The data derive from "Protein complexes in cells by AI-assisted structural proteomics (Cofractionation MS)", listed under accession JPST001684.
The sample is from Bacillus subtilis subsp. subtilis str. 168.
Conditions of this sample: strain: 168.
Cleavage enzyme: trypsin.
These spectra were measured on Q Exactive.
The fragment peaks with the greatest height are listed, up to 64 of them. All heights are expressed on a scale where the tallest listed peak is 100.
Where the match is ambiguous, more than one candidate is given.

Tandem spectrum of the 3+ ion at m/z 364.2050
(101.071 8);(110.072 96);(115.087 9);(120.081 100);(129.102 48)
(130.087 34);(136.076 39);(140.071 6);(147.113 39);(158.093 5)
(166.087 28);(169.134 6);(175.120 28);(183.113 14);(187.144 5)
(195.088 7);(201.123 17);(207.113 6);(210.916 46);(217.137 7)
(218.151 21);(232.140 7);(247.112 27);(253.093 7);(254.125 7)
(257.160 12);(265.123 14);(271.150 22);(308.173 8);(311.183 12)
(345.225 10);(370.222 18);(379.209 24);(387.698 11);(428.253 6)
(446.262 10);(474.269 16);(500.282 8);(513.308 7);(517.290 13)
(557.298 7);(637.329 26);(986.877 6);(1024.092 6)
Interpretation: NRVFQEVAK, almost certain, 99%
Elemental formula: C48H79N15O14 | Mass error: +0.1 ppm | Share of listed intensity explained: 42% | Backbone bonds with an ion: 7 of 8 | Protein match: Beta-galactosidase GanA (ganA, O07012) | Organism: Bacillus subtilis | Precursor neutral mass: 1089.593 Da
Assigned peaks: 101.071 = immonium Q; 120.081 = immonium F; 129.102 = y1-H2O+; 130.087 = y1-NH3+; 147.113 = y1+; 201.123 = y2-NH3+; 218.151 = y2+; 254.125 = b2-NH3+; 271.150 = b2+; 370.222 = b3+; 387.698 = b6++; 428.253 = y4-H2O+; 446.262 = y4+; 517.290 = b4+; 557.298 = y5-NH3+